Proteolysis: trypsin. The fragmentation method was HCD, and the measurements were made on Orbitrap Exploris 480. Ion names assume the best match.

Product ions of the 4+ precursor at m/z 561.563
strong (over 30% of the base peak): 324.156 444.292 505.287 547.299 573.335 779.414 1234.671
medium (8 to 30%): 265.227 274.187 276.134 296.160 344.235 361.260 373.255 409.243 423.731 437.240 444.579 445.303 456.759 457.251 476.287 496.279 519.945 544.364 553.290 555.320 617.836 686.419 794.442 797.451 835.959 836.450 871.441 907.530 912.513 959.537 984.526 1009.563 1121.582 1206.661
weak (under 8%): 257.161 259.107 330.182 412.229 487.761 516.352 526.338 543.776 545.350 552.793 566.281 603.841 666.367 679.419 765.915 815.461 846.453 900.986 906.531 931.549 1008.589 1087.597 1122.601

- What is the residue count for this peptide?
  Length: 19 residues.

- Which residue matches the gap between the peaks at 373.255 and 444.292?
  The match is alanine (A): gap 71.037, residue mass 71.037.

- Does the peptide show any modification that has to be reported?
  The answer is no.

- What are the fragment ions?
  y2: 274.187
y3: 373.255
y4: 444.292
y5: 573.335
y6: 686.419
y7: 815.461
y8: 912.513
y8²⁺: 456.759
y9: 1009.563
y9²⁺: 505.287
b2: 276.134
b5²⁺: 330.182
b7: 871.441
b8: 984.526
b9: 1121.582
b10: 1234.671
b10²⁺: 617.836
b10³⁺: 412.229
b11²⁺: 666.367
b11³⁺: 444.579
b13²⁺: 779.414
b13³⁺: 519.945
b14²⁺: 835.959
y2-NH3: 257.161
y5-H2O: 555.320
y7-H2O: 797.451
y9-H2O²⁺: 496.279
b2-NH3: 259.107
internal-PPE: 324.156
internal-IPPE: 437.240
internal-PPEIE: 566.281

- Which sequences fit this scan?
  FQQVRPDLHIPPEIEAVVR
Estimated probability: 0.99

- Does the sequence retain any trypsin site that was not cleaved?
  None were missed.